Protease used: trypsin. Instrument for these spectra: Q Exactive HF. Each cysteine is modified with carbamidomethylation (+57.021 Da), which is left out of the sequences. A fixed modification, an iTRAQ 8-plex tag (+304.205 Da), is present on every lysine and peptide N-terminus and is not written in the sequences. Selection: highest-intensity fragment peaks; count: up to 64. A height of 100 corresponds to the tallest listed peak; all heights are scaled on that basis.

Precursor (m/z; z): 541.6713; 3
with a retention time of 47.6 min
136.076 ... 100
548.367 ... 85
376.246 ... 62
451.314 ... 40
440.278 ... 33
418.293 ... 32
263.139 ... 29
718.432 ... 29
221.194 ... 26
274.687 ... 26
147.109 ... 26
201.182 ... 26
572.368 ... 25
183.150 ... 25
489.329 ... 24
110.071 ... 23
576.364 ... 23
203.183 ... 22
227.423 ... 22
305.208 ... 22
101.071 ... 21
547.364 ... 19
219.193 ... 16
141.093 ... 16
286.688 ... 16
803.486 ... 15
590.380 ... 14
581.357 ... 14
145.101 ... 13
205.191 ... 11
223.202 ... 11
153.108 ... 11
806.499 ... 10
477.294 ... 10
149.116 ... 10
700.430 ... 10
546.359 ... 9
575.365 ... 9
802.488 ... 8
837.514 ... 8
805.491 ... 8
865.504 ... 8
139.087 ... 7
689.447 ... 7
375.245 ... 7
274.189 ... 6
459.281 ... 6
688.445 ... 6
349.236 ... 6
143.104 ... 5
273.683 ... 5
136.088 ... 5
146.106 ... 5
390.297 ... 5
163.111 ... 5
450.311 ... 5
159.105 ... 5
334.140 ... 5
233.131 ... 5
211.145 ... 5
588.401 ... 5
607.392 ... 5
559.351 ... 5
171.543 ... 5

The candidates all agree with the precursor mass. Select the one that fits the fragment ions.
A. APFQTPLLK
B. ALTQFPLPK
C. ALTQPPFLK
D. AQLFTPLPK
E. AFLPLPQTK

The peptide is ALTQFPLPK (B).

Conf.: 99%
Assignments: 451.314 y1, 548.367 y2, 274.687 y2^2, 376.246 b1, 489.329 b2, 590.380 b3, 718.432 b4, 865.504 b5, 572.368 b3-18, 700.430 b4-18, 101.071 imm(Q), 305.208 cleaved tag